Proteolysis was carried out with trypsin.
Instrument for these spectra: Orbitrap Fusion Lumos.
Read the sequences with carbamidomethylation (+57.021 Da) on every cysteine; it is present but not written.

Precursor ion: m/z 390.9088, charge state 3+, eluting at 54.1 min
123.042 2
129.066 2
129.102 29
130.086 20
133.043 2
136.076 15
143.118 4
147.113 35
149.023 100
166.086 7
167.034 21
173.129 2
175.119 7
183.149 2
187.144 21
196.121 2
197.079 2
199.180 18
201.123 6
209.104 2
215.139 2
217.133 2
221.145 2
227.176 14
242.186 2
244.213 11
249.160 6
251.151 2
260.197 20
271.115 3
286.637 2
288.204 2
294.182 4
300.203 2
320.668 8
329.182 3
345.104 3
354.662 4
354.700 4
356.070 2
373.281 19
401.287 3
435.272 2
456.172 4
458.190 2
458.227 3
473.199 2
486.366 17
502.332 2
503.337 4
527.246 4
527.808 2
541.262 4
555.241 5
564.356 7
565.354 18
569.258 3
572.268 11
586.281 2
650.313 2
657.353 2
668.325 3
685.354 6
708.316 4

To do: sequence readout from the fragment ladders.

Precursor (3+) at m/z 390.9088: neutral mass 1169.705 Da.

Series: y; read from: C-terminus; start: water plus a proton (19.018):
y1 147.113: +128.095 = K
y2 260.197: +113.084 = L/I
y3 373.281: +113.084 = L/I
y4 486.366: +113.085 = L/I
Interval from the last y ion to the full peptide (MH+): 684.35 = an unresolved gap

From the N-terminus, the b series, with one proton (1.007) as its origin:
b ion 458.227: +457.220 = an unresolved gap
b ion 572.268: +114.041 = N
b ion 685.354: +113.086 = L/I

Partial sequence: [457.220 Da]NLLLLK. Read L as L or I.

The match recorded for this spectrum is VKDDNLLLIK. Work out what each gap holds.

457.220 = VKDD (calculated 457.217)
Whole peptide: calculated 1169.702 Da, measured 1169.705.

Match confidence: very high, 99%
What each peak is: y(1)-18 (129.102); y(1)-17 (130.086); y(1) (147.113); y(3)^2 (187.144); y(2)-18 (242.186); y(2) (260.197); b(5)^2 (286.637); int DDN (345.104); y(3) (373.281); int DDNL (458.190); b(4) (458.227); int KDDN (473.199); y(4) (486.366); y(9)-17^2 (527.808); b(5)-17 (555.241); b(5) (572.268); a(6) (657.353); b(6)-17 (668.325); b(6) (685.354)